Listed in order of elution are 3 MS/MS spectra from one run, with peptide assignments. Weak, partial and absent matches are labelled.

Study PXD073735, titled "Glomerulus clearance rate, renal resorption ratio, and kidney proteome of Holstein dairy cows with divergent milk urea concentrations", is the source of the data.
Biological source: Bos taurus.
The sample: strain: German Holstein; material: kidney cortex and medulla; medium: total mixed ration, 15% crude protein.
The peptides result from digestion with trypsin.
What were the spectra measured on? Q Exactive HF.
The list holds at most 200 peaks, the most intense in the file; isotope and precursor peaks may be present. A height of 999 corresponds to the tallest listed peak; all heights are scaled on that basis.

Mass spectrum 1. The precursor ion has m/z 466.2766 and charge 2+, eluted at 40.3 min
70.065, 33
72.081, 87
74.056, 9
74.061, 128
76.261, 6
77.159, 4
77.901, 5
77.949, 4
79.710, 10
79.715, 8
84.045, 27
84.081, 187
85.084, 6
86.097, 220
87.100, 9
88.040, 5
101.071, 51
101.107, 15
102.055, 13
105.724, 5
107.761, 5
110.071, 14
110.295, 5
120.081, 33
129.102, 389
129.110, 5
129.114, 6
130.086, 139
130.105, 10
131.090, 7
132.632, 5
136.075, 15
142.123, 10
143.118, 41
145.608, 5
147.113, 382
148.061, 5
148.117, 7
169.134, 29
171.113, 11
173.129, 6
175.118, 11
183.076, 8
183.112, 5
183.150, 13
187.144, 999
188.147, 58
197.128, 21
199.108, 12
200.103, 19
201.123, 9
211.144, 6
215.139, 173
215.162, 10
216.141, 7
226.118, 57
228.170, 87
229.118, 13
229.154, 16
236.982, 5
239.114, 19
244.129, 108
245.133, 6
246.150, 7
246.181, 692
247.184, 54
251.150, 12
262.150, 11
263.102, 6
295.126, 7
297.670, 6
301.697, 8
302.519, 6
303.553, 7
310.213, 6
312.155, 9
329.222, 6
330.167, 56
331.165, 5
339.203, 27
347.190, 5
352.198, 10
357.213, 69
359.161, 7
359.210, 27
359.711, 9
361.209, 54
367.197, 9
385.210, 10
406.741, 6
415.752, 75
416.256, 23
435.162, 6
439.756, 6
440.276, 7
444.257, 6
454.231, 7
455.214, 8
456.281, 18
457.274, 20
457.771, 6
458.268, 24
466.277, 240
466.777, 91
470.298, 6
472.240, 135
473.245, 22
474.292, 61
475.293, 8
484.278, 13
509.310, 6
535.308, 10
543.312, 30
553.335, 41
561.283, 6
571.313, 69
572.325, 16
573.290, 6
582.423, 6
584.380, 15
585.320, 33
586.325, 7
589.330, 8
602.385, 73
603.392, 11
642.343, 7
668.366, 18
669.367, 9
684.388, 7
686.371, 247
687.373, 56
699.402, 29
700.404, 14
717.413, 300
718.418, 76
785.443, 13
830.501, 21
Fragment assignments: immonium V 72.081, immonium T 74.061, immonium E-18 84.045, immonium K-17 84.081, immonium K-17 M+1 85.084, immonium L/I 86.097, immonium L/I M+1 87.100, immonium K 101.107, immonium E 102.055, y1-18 129.102, y1-17 130.086, y1-17 M+1 131.090, y1 147.113, y1 M+1 148.117, internal-AAT-18 226.118, y2-18 228.170, y2-17 229.154, internal-AAT 244.129, internal-AAT M+1 245.133, y2 246.181, y2 M+1 247.184, y6^2 301.697, b3-18 312.155, b3 330.167, internal-LAAT 357.213, internal-ELAA 385.210, b5-18 454.231, precursor-18^2 457.274, precursor^2 466.277, precursor^2 M+1 466.777, b5 472.240, b5 M+1 473.245, b6 573.290, y6-18 584.380, y6 602.385, y6 M+1 603.392, b7-18 668.366, b7-18 M+1 669.367, b7 686.371, b7 M+1 687.373, b8 785.443
Assignment: SELAATLVK 0.25; else TLEKALEK 0.05
Measured neutral mass: 930.539 Da

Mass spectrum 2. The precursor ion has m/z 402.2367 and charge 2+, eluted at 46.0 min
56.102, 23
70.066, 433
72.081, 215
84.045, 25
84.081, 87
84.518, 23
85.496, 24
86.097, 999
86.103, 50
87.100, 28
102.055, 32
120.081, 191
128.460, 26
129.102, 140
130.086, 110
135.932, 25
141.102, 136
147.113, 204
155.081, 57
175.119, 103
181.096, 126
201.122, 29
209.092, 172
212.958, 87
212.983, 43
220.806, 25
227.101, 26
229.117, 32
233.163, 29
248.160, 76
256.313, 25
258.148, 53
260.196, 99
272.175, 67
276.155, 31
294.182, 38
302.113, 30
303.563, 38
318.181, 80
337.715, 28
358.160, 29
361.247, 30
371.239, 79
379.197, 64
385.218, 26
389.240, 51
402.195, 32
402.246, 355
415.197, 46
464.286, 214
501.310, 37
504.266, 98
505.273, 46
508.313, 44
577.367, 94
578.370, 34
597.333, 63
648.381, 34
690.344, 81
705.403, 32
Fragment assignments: immonium P 70.066, immonium E-18 84.045, immonium K-17 84.081, immonium L/I 86.097, immonium L/I M+1 87.100, a1 102.055, immonium F 120.081, y1-18 129.102, y1-17 130.086, y1 147.113, b2-18 209.092, b2 227.101, y2 260.196, internal-LGF 318.181, y6^2 337.715, b4-18 379.197, y4 464.286, y5 577.367, y5 M+1 578.370
Assignment: EPLGFIK 0.80
Measured neutral mass: 802.459 Da

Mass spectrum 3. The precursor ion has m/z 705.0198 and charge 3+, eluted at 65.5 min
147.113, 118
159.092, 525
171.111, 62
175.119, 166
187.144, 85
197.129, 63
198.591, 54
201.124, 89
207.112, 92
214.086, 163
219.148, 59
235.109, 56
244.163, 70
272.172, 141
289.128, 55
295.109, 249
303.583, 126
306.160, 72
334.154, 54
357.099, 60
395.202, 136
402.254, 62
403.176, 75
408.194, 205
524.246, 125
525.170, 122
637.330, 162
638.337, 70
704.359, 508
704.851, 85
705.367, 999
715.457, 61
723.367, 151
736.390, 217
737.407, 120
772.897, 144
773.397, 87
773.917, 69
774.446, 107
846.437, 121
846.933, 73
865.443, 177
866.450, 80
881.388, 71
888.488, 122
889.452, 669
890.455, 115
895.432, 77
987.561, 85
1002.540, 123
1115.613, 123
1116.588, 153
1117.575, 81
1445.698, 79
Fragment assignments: no ion series assigned
Assignment: not identified
Measured neutral mass: 2112.038 Da